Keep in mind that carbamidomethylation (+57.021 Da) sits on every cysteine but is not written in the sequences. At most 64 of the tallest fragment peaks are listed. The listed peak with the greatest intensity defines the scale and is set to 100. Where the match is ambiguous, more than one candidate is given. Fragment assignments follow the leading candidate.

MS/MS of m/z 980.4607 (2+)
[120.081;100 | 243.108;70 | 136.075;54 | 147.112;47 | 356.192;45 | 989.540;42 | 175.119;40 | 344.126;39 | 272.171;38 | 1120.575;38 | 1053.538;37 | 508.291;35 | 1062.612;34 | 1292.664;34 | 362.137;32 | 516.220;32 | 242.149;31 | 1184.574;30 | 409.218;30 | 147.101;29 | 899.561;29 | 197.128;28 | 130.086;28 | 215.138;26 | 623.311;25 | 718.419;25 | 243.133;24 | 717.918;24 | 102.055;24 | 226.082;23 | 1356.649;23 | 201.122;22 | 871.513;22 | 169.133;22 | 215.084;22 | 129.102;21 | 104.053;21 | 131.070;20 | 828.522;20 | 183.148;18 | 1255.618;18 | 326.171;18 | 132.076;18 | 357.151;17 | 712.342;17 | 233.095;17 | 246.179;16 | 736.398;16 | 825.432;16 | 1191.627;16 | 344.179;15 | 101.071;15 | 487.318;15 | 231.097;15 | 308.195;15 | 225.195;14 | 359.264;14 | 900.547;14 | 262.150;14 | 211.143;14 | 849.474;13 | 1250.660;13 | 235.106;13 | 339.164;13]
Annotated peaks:
| m/z | ion |
|---|---|
| 102.055 | imm. E |
| 104.053 | imm. M |
| 120.081 | imm. F |
| 175.119 | y1 |
| 215.084 | b2-H2O |
| 233.095 | b2 |
| 262.150 | y2 |
| 326.171 | internal-TEL-H2O |
| 344.126 | b3-H2O |
| 344.179 | internal-TEL |
| 362.137 | b3 |
| 409.218 | y3 |
| 508.291 | y4 |
| 623.311 | y5 |
| 736.398 | y6 |
| 849.474 | y7 |
| 989.540 | y9-CH4SO |
| 1053.538 | y9 |
| 1120.575 | y10-CH4SO |
| 1184.574 | y10 |
| 1255.618 | y11 |
| 1292.664 | y12-CH4SO |
| 1356.649 | y12 |
Suggested sequence: MTELETAMGM[Oxidation]IIDVFSR
Probability correct: 98%
Elemental formula: C83H138N20O28S3
Calculated monoisotopic mass: 1958.9152 Da
Mass error: -4.2 ppm
Share of listed intensity explained: 41%
Bond coverage: 13 of 16
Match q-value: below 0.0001
Organism: Homo sapiens
Measured neutral mass: 1958.907 Da

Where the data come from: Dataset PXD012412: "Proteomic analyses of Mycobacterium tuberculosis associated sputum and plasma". The study covers Mycobacterium tuberculosis and Homo sapiens. Sample conditions: extract: FASP tryptic digest. The enzyme used for digestion was trypsin. Instrument: Q Exactive (fragmentation by HCD).